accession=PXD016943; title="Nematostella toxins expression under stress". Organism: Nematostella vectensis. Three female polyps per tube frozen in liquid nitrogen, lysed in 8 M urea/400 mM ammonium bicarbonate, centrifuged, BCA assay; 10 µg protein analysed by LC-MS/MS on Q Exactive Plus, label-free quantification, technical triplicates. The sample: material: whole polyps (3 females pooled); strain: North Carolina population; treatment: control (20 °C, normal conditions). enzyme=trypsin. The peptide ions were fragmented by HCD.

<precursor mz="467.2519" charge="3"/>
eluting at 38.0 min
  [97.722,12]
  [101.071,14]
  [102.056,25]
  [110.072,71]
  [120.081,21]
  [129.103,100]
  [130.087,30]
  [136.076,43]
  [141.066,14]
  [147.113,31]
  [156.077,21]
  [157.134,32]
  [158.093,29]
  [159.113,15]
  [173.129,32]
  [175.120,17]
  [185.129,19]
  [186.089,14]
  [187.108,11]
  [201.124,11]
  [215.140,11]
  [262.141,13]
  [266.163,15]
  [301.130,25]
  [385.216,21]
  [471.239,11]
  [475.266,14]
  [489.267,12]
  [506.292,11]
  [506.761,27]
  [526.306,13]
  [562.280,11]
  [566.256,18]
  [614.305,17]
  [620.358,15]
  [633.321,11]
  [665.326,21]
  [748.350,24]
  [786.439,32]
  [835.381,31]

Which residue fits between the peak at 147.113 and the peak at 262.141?
That is a gap of 115.028, so it matches aspartate (D) (residue mass 115.027).

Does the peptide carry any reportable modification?
No, there is none to report.

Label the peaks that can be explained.
y1-H2O (129.103) | imm H (110.072) | imm Y (136.076) | y7 (786.439) | y1 (147.113) | y1-NH3 (130.087) | a2 (158.093) | b5 (614.305) | b2 (186.089) | y9++ (526.306) | y2 (262.141) | y4 (489.267)

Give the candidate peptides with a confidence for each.
- NAYHKPSINLDK [99%]

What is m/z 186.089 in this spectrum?
The signal at m/z 186.089 is annotated b2: the first 2 residues (NA), charge 1+.

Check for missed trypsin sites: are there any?
The peptide contains none.